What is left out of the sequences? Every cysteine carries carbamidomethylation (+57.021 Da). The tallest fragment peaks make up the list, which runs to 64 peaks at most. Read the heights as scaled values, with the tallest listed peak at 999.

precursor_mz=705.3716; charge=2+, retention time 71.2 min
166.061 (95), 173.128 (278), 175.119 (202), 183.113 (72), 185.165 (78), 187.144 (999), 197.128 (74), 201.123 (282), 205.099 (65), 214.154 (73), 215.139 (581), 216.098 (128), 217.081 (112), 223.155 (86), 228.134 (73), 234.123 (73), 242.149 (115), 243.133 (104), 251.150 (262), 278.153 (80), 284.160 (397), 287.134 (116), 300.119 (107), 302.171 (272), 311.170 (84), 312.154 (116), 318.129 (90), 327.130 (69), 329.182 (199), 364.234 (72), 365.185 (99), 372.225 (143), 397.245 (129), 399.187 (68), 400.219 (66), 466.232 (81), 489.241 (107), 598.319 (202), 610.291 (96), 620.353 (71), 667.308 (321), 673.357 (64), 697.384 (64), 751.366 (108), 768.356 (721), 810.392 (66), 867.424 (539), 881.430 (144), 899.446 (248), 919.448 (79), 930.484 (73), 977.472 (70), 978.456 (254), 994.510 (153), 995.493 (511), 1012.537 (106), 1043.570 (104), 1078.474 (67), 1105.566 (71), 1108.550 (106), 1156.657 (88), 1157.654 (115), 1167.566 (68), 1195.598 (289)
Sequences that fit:
1) TLSLQVTGGSTSMK | 99%
Mods: none; Molecular formula: C58H104N16O22S; Intensity explained: 59%; Cleavages seen: 9 of 13; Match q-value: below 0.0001; Protein: Isoquinoline 1-oxidoreductase, beta subunit, putative (SPO2827, Q5LPM1); Location: 135-148; Organism: Ruegeria pomeroyi; Order not shown by the fragments: T1-L2, L4-Q5, G9-S10, M13-K14
Peak annotations:
166.061 95 ?
173.128 278 internal LS-CO
175.119 202 ?
183.113 72 internal LS-H2O
185.165 78 ?
187.144 999 a2+
197.128 74 b2-H2O+
201.123 282 internal LS
205.099 65 ?
214.154 73 internal LQ-CO
215.139 581 b2+
216.098 128 internal TGG
217.081 112 ?
223.155 86 ?
228.134 73 internal QV
234.123 73 ?
242.149 115 internal LQ
243.133 104 ?
251.150 262 ?
278.153 80 y2+
284.160 397 b3-H2O+
287.134 116 ?
300.119 107 ?
302.171 272 b3+
311.170 84 internal SLQ-H2O
312.154 116 ?
318.129 90 ?
327.130 69 ?
329.182 199 internal SLQ
364.234 72 ?
365.185 99 y3+
372.225 143 ?
397.245 129 b4-H2O+
399.187 68 ?
400.219 66 ?
466.232 81 y4+
489.241 107 y10-H2O++
598.319 202 ?
610.291 96 y6+
620.353 71 ?
667.308 321 y7+
673.357 64 ?
697.384 64 ?
751.366 108 ?
768.356 721 y8+
810.392 66 ?
867.424 539 y9+
881.430 144 ?
899.446 248 ?
919.448 79 ?
930.484 73 ?
977.472 70 y10-H2O+
978.456 254 y10-NH3+
994.510 153 ?
995.493 511 ?
1012.537 106 ?
1043.570 104 ?
1078.474 67 ?
1105.566 71 ?
1108.550 106 ?
1156.657 88 ?
1157.654 115 ?
1167.566 68 ?
1195.598 289 y12+

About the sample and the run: The study's record names Alteromonas macleodii and Ruegeria pomeroyi DSS-3. Experimental condition: strain: DSS-3; material: cells; medium: glucose + acetate. Digestion of the proteins employed trypsin. Tandem mass spectra were obtained on Orbitrap Fusion.